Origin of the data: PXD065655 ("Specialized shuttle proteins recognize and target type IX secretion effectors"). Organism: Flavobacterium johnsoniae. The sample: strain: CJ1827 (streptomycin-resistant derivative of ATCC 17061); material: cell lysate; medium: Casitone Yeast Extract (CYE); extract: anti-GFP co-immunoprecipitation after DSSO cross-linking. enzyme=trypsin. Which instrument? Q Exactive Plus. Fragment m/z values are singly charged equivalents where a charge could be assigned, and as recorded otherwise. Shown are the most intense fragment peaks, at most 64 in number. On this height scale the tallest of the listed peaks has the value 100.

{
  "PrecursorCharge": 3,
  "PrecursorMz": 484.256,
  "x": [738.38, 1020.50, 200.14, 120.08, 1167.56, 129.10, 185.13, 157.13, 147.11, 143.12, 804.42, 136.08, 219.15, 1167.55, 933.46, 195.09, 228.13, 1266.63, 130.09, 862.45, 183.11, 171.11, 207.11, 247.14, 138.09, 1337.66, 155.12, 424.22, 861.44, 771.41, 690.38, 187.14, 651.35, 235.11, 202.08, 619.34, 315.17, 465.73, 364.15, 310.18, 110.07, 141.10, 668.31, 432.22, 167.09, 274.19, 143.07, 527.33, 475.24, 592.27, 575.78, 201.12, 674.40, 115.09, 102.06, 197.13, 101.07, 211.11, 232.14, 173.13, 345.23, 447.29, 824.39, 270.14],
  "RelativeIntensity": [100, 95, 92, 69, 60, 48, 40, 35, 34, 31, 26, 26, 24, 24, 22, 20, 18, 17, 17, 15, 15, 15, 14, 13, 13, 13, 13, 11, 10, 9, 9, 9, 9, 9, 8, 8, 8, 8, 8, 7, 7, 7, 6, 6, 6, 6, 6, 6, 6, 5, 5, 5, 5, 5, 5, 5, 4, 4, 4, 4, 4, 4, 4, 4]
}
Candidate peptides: {"IAVFSENAD(cam)TAKK": "80%", "IAVFSENADTAK(cam)K": "10%"}
Precursor neutral mass: 1449.746 Da
Assigned peaks, assuming the first:
ion	m/z
y9	1020.50
internal AK	200.14
F immonium	120.08
y10	1167.56
y1-18	129.10
b2	185.13
a2	157.13
y1	147.11
internal AV-28	143.12
y7	804.42
internal VF-28	219.15
y8	933.46
y11	1266.63
y1-17	130.09
internal AV	171.11
internal FS-28	207.11
internal VF	247.14
y12	1337.66
y6	690.38
internal FS	235.11
y5	619.34
internal FSE	364.15
y5^2	310.18
y10-17^2	575.78
E immonium	102.06
y4	447.29